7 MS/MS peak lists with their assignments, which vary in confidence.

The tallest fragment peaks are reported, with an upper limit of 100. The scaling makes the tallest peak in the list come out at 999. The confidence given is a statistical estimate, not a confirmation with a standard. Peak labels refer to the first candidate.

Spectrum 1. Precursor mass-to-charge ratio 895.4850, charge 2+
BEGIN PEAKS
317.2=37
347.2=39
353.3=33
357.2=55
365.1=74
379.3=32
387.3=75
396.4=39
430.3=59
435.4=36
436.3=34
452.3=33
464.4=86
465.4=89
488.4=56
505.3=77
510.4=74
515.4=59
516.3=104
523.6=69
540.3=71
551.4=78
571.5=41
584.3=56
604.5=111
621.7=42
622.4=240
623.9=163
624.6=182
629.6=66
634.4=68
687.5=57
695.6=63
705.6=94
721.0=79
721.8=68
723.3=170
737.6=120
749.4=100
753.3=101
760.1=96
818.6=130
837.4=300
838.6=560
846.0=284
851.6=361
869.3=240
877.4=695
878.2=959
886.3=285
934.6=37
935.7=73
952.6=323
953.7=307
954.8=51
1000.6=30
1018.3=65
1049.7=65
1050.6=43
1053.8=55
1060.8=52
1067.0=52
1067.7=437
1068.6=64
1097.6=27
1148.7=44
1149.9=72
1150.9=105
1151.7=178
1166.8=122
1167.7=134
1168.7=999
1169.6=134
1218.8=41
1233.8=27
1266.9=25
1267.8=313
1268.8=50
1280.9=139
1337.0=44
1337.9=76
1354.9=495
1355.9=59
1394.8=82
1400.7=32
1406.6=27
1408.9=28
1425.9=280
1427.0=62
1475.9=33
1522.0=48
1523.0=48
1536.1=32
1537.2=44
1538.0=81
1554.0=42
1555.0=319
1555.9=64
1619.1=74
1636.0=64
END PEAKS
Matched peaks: b3-H2O at 347.2, y3-NH3 at 379.3, y3 at 396.4, b5-H2O at 505.3, y4 at 510.4, b5 at 523.6, b6-H2O at 604.5, b6 at 622.4, y5 at 624.6, a7 at 695.6, b7-H2O at 705.6, b7 at 723.3, y6 at 737.6, b15²⁺ at 818.6, b8 at 837.4, y7 at 838.6, y15²⁺ at 846.0, b9-H2O at 934.6, b9 at 952.6, y9-H2O at 1049.7, b10 at 1053.8, y9 at 1067.7, y9 M+1 at 1068.6, b11-H2O at 1148.7, y10-NH3 at 1151.7, b11 at 1166.8, y10 at 1168.7, y10 M+1 at 1169.6, y11 at 1267.8, y11 M+1 at 1268.8, b12 at 1280.9, y12-H2O at 1337.0, y12-NH3 at 1337.9, y12 at 1354.9, y12 M+1 at 1355.9, b13 at 1394.8, y13 at 1425.9, y13 M+1 at 1427.0, y14-NH3 at 1538.0, y14 at 1555.0, y14 M+1 at 1555.9, b15 at 1636.0
ID: VK(+8.01)EASVTNDTLNNQIK(+8.01)
Reliability: confident
Error: +0.1 ppm
Bonds covered: 14 of 15
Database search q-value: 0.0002
Protein match: D-aminoacyl-tRNA deacylase (dtd, A6QHH5)
Species: Staphylococcus aureus
Measured neutral mass: 1788.955 Da

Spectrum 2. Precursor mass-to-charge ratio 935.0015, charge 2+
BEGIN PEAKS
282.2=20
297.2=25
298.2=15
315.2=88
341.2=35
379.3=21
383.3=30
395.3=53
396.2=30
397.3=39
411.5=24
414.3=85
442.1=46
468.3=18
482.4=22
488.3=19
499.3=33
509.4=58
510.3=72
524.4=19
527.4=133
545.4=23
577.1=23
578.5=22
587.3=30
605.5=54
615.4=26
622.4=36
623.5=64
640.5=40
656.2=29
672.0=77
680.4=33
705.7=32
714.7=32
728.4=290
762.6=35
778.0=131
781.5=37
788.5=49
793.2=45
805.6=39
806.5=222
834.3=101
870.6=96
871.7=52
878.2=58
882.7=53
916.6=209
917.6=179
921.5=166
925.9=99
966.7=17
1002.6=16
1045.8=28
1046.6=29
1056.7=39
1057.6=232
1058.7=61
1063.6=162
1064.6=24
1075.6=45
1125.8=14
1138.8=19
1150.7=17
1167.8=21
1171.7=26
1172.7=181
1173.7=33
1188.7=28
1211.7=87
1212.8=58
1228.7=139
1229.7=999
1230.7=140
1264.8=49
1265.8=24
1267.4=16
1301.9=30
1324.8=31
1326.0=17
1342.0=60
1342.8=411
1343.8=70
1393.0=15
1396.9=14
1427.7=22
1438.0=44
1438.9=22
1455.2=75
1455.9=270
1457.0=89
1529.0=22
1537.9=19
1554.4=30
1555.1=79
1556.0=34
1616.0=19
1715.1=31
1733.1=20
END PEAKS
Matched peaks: b3-H2O at 297.2, b3 at 315.2, y3 at 341.2, b4-NH3 at 397.3, b4 at 414.3, a5 at 499.3, b5-H2O at 509.4, b5-NH3 at 510.3, b5 at 527.4, y5 at 605.5, y11²⁺ at 615.4, b6-H2O at 622.4, b6-NH3 at 623.5, b6 at 640.5, y12²⁺ at 672.0, b7-NH3 at 680.4, y13²⁺ at 728.4, y14²⁺ at 778.0, y7-H2O at 788.5, y7 at 806.5, y15²⁺ at 834.3, y16²⁺ at 878.2, y8 at 921.5, prec-H2O²⁺ at 925.9, b10-NH3 at 1046.6, y9 at 1057.6, y9 M+1 at 1058.7, b10 at 1063.6, b10 M+1 at 1064.6, b11 at 1150.7, y10 at 1172.7, y10 M+1 at 1173.7, y11-H2O at 1211.7, y11-H2O M+1 at 1212.8, y11 at 1229.7, y11 M+1 at 1230.7, b12 at 1264.8, b12 M+1 at 1265.8, y12-H2O at 1324.8, y12-H2O M+1 at 1326.0, y12 at 1342.8, y12 M+1 at 1343.8, y13 at 1455.9, y13 M+1 at 1457.0, b14 at 1529.0, y14 at 1555.1, y14 M+1 at 1556.0, b16 at 1715.1
ID: NSLVLIGDK(+8.01)DSNYTSVK(+8.01)
Reliability: confident
Error: +1.2 ppm
Bonds covered: 14 of 16
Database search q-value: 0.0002
Protein match: Molybdenum ABC transporter, periplasmic molybdate-binding protein (modA, A0A0H3K9Z9)
Species: Staphylococcus aureus
Measured neutral mass: 1867.988 Da

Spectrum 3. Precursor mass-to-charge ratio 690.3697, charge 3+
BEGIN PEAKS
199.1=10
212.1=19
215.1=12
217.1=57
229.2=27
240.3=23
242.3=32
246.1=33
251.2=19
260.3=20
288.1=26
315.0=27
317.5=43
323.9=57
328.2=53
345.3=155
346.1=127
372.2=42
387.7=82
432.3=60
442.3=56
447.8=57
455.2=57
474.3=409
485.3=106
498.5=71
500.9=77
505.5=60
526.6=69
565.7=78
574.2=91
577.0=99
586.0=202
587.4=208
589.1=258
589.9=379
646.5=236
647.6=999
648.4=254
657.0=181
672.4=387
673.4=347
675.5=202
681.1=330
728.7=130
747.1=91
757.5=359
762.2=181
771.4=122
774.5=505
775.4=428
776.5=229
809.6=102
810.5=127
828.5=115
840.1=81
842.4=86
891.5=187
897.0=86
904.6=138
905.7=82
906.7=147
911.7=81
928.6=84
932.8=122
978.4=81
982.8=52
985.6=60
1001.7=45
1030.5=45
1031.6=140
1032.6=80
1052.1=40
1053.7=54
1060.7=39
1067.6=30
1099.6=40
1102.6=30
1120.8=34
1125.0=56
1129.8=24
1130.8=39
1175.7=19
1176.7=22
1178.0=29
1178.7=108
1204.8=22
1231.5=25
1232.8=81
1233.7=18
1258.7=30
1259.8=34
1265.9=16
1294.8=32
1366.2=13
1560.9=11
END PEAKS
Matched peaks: y2-NH3 at 229.2, y2 at 246.1, a2 at 260.3, b2 at 288.1, b10-H2O²⁺ at 577.0, b10²⁺ at 586.0, y5 at 587.4, b12²⁺ at 657.0, y14²⁺ at 728.7, y7 at 757.5, y8-H2O at 810.5, y8 at 828.5, b7 at 842.4, y17²⁺ at 891.5
ID: (+57.02)-MVNVILDKEAAAGLPEDVK
Reliability: tentative
Measured neutral mass: 2068.087 Da

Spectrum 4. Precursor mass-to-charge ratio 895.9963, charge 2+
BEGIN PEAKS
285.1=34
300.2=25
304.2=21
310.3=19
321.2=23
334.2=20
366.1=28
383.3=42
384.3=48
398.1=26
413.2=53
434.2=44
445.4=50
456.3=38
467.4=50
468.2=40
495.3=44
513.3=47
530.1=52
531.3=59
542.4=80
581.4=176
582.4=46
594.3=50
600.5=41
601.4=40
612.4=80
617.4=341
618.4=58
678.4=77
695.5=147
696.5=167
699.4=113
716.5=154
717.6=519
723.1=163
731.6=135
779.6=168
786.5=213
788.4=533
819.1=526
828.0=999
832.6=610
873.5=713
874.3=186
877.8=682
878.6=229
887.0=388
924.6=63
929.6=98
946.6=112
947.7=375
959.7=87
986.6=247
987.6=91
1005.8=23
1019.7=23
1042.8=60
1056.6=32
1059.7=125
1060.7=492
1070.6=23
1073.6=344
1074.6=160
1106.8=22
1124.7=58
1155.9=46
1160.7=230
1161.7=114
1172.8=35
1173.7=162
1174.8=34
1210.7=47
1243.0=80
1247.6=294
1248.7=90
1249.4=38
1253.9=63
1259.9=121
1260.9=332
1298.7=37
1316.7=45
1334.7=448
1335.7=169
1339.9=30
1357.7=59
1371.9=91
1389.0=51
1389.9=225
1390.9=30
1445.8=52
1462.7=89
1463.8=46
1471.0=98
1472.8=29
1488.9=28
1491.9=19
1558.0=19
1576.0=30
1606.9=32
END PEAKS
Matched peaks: b3-H2O at 285.1, y2 at 321.2, b4-H2O at 384.3, b5-H2O at 513.3, b5 at 531.3, y4 at 581.4, y4 M+1 at 582.4, b6-H2O at 600.5, y11²⁺ at 695.5, y5 at 717.6, y13-H2O²⁺ at 779.6, y13²⁺ at 788.4, b14²⁺ at 819.1, y6 at 832.6, prec-H2O²⁺ at 887.0, y7-H2O at 929.6, y7 at 947.7, b9 at 959.7, y8-H2O at 1042.8, b10-H2O at 1056.6, y8 at 1060.7, b10 at 1074.6, y9-H2O at 1155.9, y9 at 1173.7, y9 M+1 at 1174.8, b11 at 1210.7, y10 at 1260.9, b12-H2O at 1339.9, b12 at 1357.7, y11-H2O at 1371.9, y11 at 1389.9, y11 M+1 at 1390.9, y12-H2O or b13 at 1471.0, y12 at 1488.9, y13-H2O at 1558.0, y13 at 1576.0
ID: TNSVESLLDDK(+8.01)FIR(+10.01)K(+8.01)
Reliability: confident
Error: -0.2 ppm
Bonds covered: 13 of 14
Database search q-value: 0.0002
Protein match: Probable glycine dehydrogenase (decarboxylating) subunit 2 (gcvPB, A6QH79)
Species: Staphylococcus aureus
Measured neutral mass: 1789.978 Da

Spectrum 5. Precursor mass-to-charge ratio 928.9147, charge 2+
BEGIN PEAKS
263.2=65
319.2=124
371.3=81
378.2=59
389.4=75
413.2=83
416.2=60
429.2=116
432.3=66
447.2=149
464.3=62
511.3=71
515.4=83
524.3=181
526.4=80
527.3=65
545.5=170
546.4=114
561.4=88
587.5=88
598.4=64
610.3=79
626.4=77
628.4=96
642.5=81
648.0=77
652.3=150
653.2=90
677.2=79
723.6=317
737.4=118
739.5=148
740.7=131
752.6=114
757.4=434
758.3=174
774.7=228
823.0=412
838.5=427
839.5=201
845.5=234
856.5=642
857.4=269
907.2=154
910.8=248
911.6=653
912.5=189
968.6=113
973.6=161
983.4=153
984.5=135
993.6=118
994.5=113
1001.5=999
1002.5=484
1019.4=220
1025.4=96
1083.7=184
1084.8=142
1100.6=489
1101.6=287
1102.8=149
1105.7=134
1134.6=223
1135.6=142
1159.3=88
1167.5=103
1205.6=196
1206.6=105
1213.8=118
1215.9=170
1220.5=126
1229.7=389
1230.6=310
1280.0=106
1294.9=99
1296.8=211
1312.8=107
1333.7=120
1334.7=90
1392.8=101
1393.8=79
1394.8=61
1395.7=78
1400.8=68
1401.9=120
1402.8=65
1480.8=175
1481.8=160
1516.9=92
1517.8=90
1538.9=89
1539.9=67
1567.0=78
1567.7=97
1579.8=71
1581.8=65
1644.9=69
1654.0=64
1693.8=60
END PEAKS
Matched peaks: a2 at 263.2, b3 at 378.2, b4-H2O at 447.2, y4 at 524.3, b5-H2O at 610.3, b5 at 628.4, y6 at 723.6, b6 at 757.4, b6 M+1 at 758.3, y7 at 838.5, y7 M+1 at 839.5, b7 at 856.5, b7 M+1 at 857.4, y8 at 1001.5, y8 M+1 at 1002.5, b8 at 1019.4, y9 at 1100.6, y9 M+1 at 1101.6, b9 at 1134.6, b9 M+1 at 1135.6, b10 at 1205.6, b10 M+1 at 1206.6, y10 at 1229.7, y10 M+1 at 1230.6, b11 at 1333.7, b11 M+1 at 1334.7, y11 at 1392.8, y11 M+1 at 1393.8, b12 at 1480.8, b12 M+1 at 1481.8, b13 at 1581.8, b14-NH3 at 1693.8
ID: (+26.02)-TYSSYEVYDAQFTEK
Reliability: fairly confident
Error: -0.2 ppm
Bonds covered: 11 of 14
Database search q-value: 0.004
Protein match: Putative universal stress protein SAV1710 (SAV1710, Q99TF3)
Species: Staphylococcus aureus
Measured neutral mass: 1855.815 Da

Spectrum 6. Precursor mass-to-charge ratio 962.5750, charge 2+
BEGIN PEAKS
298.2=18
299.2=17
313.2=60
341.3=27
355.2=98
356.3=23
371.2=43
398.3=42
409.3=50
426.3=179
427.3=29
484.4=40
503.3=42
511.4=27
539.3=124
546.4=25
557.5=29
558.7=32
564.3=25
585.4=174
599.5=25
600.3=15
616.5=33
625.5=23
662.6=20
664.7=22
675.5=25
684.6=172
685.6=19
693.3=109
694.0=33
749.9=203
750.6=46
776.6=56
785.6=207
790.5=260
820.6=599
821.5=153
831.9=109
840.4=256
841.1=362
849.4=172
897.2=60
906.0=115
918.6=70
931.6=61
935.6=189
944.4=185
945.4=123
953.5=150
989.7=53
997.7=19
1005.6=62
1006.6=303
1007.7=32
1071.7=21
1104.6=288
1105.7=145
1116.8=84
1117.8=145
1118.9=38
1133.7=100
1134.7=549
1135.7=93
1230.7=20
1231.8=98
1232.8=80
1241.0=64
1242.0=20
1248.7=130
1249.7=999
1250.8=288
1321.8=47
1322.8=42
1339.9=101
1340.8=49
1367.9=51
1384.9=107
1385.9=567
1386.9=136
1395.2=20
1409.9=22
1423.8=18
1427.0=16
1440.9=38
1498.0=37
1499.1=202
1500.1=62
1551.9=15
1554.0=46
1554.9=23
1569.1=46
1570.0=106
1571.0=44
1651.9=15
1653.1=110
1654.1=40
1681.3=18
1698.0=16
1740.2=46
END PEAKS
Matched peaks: b3 at 355.2, b3 M+1 at 356.3, y3 at 371.2, a4 at 398.3, b4-NH3 at 409.3, b4 at 426.3, b4 M+1 at 427.3, y4 at 484.4, a5 at 511.4, b5 at 539.3, y5 at 585.4, y11²⁺ at 625.5, b6 at 675.5, y6 at 684.6, y6 M+1 at 685.6, y13²⁺ at 749.9, y14²⁺ at 785.6, b7 at 790.5, y7 at 820.6, y7 M+1 at 821.5, y16²⁺ at 906.0, y8 at 935.6, prec-H2O²⁺ at 953.5, y9 at 1006.6, y9 M+1 at 1007.7, b10 at 1104.6, b10 M+1 at 1105.7, y10-H2O at 1116.8, y10-NH3 at 1117.8, y10-NH3 M+1 at 1118.9, y10 at 1134.7, y10 M+1 at 1135.7, y11-H2O at 1231.8, y11 at 1249.7, y11 M+1 at 1250.8, b12-H2O at 1321.8, b12 at 1339.9, b12 M+1 at 1340.8, y12-H2O at 1367.9, y12 at 1385.9, y12 M+1 at 1386.9, b13 at 1440.9, y13 at 1499.1, y13 M+1 at 1500.1, y14-H2O at 1551.9, b14 at 1554.0, b14 M+1 at 1554.9, y14 at 1570.0, y14 M+1 at 1571.0, b15 at 1653.1, b15 M+1 at 1654.1, y15 at 1698.0, b16 at 1740.2
ID: IIQALK(+8.01)DQADK(+8.01)VTLVSR(+10.01)
Reliability: confident
Error: -0.5 ppm
Bonds covered: 16 of 16
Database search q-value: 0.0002
Protein match: Ornithine aminotransferase 2 (rocD2, P60297)
Species: Staphylococcus aureus
Measured neutral mass: 1923.135 Da

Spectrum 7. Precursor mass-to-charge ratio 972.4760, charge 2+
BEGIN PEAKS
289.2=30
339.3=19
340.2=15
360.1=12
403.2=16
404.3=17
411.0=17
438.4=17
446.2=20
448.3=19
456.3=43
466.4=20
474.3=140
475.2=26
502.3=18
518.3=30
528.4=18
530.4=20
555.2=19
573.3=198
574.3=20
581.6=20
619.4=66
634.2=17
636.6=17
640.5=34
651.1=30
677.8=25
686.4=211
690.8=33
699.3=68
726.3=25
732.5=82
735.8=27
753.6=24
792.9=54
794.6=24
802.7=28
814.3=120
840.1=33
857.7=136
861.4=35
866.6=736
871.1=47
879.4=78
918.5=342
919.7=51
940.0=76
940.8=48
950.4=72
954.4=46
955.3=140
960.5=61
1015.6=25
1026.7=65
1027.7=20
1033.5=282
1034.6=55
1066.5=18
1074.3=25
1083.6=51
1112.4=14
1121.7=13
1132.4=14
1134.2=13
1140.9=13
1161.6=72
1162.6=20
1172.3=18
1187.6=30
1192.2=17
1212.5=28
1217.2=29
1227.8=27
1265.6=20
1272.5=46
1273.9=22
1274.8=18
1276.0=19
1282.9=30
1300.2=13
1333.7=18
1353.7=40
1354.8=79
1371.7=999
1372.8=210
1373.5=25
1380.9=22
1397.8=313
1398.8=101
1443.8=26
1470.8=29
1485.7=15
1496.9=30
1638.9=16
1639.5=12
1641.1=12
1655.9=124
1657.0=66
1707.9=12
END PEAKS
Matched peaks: y2 at 289.2, a4 at 446.2, b4-H2O at 456.3, b4 at 474.3, b4 M+1 at 475.2, y4 at 518.3, b5 at 573.3, b5 M+1 at 574.3, y5 at 619.4, y12²⁺ at 686.4, y6 at 732.5, y15-H2O²⁺ at 857.7, y7 at 861.4, y15²⁺ at 866.6, y8 at 918.5, y9-H2O at 1015.6, b9 at 1026.7, b9 M+1 at 1027.7, y9 at 1033.5, y9 M+1 at 1034.6, b10 at 1083.6, y10 at 1161.6, y10 M+1 at 1162.6, b11 at 1212.5, y12-H2O at 1353.7, y12-NH3 at 1354.8, y12 at 1371.7, y12 M+1 at 1372.8, y13 at 1470.8, b15 at 1655.9, b15 M+1 at 1657.0
ID: (+26.02)-ADFNVPLKDGEITNDNR
Reliability: fairly confident
Error: -0.5 ppm
Bonds covered: 11 of 16
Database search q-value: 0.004
Protein match: Phosphoglycerate kinase (pgk, A6QF82)
Species: Staphylococcus aureus
Measured neutral mass: 1942.937 Da

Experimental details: The sample is from Staphylococcus aureus subsp. aureus str. Newman. Proteins were digested with trypsin. Fragment tolerance: 0.5 m/z.